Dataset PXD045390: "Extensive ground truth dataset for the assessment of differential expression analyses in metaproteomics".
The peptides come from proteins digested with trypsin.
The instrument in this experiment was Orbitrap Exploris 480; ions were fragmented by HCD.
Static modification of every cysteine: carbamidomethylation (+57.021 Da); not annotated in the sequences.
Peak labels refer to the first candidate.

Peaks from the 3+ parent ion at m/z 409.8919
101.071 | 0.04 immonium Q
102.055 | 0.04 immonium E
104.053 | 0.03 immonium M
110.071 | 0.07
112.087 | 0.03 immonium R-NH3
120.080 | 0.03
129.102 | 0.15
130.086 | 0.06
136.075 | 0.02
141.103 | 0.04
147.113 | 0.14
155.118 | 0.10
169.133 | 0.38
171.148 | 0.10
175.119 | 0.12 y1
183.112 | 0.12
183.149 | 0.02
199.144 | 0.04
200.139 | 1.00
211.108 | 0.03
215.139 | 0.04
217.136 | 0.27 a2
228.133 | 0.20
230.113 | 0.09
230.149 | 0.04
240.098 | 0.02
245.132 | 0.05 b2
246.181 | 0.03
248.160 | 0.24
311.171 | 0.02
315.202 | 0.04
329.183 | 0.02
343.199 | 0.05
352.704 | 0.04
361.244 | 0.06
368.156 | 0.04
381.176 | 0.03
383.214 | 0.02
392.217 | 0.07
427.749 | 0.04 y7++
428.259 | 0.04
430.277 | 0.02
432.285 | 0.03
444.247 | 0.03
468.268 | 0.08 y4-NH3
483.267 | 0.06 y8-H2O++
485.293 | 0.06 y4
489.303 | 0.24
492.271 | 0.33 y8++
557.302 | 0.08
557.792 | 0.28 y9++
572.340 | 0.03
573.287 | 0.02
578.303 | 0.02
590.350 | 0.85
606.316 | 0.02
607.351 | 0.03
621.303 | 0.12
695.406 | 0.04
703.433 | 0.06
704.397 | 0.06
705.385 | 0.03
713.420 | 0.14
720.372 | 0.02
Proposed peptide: LMEQQLPGRR (secure)
Monoisotopic mass: 1226.6554 Da
Mass error: -1.2 ppm
Bonds covered: 5 of 9
Likely co-fragmented peptide: NLTGAITK/2 at m/z 409.24, with y1 147.113; b2 228.133; y2 248.160; b3 329.183; y3 361.244; y5 489.303; y6 590.350; y7 703.433